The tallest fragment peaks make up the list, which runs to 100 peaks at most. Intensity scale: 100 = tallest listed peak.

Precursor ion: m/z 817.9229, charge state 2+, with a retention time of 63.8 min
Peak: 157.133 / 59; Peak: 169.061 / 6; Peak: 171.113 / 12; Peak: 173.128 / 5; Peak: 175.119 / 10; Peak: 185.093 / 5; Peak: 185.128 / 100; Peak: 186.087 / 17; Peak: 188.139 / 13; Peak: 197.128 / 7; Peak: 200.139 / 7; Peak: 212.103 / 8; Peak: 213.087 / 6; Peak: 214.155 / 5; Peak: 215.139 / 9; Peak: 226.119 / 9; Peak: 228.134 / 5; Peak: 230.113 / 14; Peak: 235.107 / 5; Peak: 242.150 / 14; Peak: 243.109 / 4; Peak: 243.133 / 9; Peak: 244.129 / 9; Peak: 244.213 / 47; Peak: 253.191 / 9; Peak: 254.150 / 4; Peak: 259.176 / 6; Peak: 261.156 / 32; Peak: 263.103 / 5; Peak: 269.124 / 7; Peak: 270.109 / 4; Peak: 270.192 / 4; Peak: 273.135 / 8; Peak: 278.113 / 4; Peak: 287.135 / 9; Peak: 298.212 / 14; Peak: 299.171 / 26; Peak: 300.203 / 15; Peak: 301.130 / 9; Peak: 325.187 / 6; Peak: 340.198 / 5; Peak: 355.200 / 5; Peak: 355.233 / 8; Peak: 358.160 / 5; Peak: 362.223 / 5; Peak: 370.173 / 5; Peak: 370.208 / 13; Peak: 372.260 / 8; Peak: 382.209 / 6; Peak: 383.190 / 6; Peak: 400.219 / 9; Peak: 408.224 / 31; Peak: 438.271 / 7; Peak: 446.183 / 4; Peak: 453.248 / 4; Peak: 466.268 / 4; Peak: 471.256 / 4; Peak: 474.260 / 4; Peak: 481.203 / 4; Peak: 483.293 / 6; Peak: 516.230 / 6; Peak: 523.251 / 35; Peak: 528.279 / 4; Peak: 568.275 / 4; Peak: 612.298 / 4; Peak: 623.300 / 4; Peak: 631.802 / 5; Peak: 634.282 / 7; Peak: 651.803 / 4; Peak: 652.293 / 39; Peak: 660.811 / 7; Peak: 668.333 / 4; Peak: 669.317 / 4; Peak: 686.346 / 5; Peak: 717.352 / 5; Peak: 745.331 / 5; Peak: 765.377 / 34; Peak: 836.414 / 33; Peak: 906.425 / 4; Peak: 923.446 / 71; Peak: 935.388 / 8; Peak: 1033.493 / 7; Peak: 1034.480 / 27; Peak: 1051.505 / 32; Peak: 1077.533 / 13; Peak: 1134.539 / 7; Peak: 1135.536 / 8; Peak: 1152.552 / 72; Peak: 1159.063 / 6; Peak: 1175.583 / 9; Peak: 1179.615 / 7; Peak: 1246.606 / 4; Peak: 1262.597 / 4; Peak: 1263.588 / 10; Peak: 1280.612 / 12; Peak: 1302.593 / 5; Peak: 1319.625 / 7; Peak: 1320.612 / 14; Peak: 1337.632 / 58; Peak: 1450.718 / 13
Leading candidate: LALGQTQSALEDFNK, probability 0.99
Modifications: none
Elemental formula: C71H115N19O25
Mass error: +0.1 ppm
Intensity explained: 73%
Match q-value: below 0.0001
Protein's organism: Entamoeba histolytica
Stretches of unproven order: L1-A2, N14-K15
Peak assignments:
- y2, 261.156
- y3, 408.224
- y4, 523.251
- y5, 652.293
- y6, 765.377
- y7, 836.414
- y8, 923.446
- y9, 1051.505
- y10, 1152.552
- y11, 1280.612
- y12, 1337.632
- y12++, 669.317
- y13, 1450.718
- b2, 185.128
- b3, 298.212
- b4, 355.233
- b5, 483.293
- y2-NH3, 244.129
- y5-H2O, 634.282
- y8-NH3, 906.425
- y9-H2O, 1033.493
- y9-NH3, 1034.480
- y10-H2O, 1134.539
- y10-NH3, 1135.536
- y11-H2O, 1262.597
- y11-NH3, 1263.588
- y11-H2O++, 631.802
- y12-H2O, 1319.625
- y12-NH3, 1320.612
- y12-NH3++, 660.811
- y13-NH3++, 717.352
- b5-NH3, 466.268
- a2, 157.133
- internal-LG, 171.113
- internal-GQ, 186.087
- internal-QT-H2O, 212.103
- internal-LE-CO, 215.139
- internal-QT, 230.113
- internal-DF-CO, 235.107
- internal-ALG, 242.150
- internal-LE, 243.133
- internal-DF, 263.103
- internal-GQT-H2O, 269.124
- internal-GQT, 287.135
- internal-LGQ, 299.171
- internal-LED, 358.160
- internal-ALGQ, 370.208
- internal-LGQT, 400.219

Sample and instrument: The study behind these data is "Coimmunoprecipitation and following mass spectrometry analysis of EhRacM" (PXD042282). Derived from Entamoeba histolytica HM-1:IMSS. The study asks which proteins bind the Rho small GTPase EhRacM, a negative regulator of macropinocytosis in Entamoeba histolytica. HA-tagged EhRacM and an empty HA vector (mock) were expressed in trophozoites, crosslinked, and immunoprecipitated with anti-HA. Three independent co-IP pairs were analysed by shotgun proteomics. Conditions of this sample: strain: HM-1:IMSS; material: trophozoites; genotype: empty vector (pEhEx-HA mock); treatment: DSP crosslinking; medium: BIS medium; extract: anti-HA co-immunoprecipitation eluate. The digesting enzyme was trypsin. Instrument for these spectra: Orbitrap Fusion Lumos.